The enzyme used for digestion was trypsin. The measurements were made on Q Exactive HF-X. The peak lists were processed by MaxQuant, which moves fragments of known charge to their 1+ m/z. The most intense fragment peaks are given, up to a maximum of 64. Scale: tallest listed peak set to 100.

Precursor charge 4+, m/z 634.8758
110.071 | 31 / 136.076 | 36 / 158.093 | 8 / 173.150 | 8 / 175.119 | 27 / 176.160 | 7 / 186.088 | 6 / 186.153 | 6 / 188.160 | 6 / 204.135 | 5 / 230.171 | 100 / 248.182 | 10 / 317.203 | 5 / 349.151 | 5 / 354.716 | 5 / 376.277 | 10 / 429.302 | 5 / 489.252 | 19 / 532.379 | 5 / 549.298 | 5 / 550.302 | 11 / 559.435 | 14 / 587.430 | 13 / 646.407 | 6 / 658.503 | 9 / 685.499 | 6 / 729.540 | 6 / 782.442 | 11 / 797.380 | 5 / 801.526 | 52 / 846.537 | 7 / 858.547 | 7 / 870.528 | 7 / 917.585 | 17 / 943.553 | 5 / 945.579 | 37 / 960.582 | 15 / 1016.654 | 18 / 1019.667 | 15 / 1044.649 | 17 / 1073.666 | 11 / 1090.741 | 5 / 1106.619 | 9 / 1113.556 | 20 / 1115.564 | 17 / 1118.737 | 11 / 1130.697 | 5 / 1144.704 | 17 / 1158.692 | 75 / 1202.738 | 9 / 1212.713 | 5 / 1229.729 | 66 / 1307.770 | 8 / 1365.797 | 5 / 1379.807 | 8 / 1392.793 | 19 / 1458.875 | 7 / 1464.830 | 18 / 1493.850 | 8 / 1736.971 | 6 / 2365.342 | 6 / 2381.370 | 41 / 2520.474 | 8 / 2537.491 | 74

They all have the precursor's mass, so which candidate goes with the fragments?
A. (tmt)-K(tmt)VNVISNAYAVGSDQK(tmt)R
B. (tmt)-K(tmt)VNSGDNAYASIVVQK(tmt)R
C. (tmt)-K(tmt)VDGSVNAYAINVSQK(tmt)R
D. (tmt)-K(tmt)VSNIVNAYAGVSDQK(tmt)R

(tmt)-K(tmt)VDGSVNAYAINVSQK(tmt)R, listed as C. Compare the matched b and y ions: 4 for A, 4 for B, 15 for C and 3 for D.

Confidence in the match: very high, 99%
Interpreted peaks: [(136.076, "immonium Y"), (158.093, "y1-NH3"), (175.119, "y1"), (186.088, "internal-NA"), (230.171, "whole tag"), (349.151, "internal-NAY"), (532.379, "y2"), (559.435, "a1"), (587.430, "b1"), (658.503, "a2"), (801.526, "b3"), (846.537, "y5"), (858.547, "b4"), (917.585, "a5"), (943.553, "y6-NH3"), (945.579, "b5"), (960.582, "y6"), (1016.654, "a6"), (1044.649, "b6"), (1073.666, "y7"), (1130.697, "a7"), (1144.704, "y8"), (1158.692, "b7"), (1212.713, "b8-NH3"), (1229.729, "b8"), (1307.770, "y9"), (1392.793, "b9")]